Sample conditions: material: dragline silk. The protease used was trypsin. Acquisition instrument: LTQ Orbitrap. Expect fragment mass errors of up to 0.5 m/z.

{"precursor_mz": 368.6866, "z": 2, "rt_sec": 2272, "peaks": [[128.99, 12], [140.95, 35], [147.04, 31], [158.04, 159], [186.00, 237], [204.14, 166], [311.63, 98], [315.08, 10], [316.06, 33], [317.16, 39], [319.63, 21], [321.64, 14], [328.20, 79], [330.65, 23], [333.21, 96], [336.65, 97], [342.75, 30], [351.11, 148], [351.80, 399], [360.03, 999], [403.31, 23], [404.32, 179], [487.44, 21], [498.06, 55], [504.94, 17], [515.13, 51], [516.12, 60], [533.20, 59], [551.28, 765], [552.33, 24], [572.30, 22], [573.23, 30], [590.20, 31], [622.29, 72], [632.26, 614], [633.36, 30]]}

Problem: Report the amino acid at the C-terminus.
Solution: K = lysine.

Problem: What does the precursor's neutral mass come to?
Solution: 735.359 Da, which is the difference m/z − 1.00728 multiplied by 2.

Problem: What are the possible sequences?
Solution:
- NAM[Oxidation]SLGK - firm, 99%

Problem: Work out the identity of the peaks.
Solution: 360.03 = prec-18^2 | 551.28 = y5 | 186.00 = b2 | 404.32 = y4 | 204.14 = y2 | 158.04 = a2 | 311.63 = y6^2 | 333.21 = b3 | 622.29 = y6 | 516.12 = b5-17 | 515.13 = b5-18 | 317.16 = y3 | 316.06 = b3-17 | 590.20 = b6 | 147.04 = y1 | 573.23 = b6-17 | 552.33 = y5+i | 572.30 = b6-18 | 315.08 = b3-18

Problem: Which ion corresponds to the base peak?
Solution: m/z 360.03 = prec-18^2; the whole peptide after loss of water.